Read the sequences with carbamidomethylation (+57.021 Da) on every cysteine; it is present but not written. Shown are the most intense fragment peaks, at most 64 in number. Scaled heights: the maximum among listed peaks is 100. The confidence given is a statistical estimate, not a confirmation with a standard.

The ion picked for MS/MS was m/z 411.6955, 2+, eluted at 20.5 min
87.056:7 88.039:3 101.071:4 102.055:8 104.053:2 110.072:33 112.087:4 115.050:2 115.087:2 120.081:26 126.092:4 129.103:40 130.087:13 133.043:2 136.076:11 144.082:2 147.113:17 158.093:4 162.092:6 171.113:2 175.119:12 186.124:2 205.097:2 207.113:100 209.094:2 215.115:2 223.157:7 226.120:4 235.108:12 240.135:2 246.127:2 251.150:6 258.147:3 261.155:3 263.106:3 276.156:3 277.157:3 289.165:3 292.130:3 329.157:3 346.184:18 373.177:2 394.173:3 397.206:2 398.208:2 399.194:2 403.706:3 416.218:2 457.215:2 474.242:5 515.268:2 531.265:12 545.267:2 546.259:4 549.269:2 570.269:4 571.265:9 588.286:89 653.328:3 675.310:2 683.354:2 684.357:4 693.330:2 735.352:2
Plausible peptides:
- SFGGQGGGR (prob. 0.99)
Formula: C33H51N13O12
Calculated mass: 821.3780 Da
Error: -1.9 ppm
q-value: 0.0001
Protein: RRM domain-containing protein (733137, A0A8R2G9Y2)
Residues: 101-109
Taxon: Bombyx mori
Observed mass: 821.376 Da
Order taken from the database: none
Fragment annotation: a2 at 207.113; y7 at 588.286; immonium F at 120.081; y4 at 346.184; b2 at 235.108; y1 at 175.119; y6 at 531.265; y7-NH3 at 571.265; int. GG-CO at 87.056; y5 at 474.242; immonium R-NH3 at 112.087; immonium Q at 101.071; y1-NH3 at 158.093; y4-NH3 at 329.157; y3 at 289.165; b3 at 292.130; int. GG at 115.050; int. FG at 205.097; y5-NH3 at 457.215; y8 at 735.352; y2-NH3 at 215.115

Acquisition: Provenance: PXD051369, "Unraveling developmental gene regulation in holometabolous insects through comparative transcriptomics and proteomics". Biological source: Bombyx mori. Cleaved with trypsin. Recorded with HCD fragmentation (instrument: Orbitrap Exploris 480).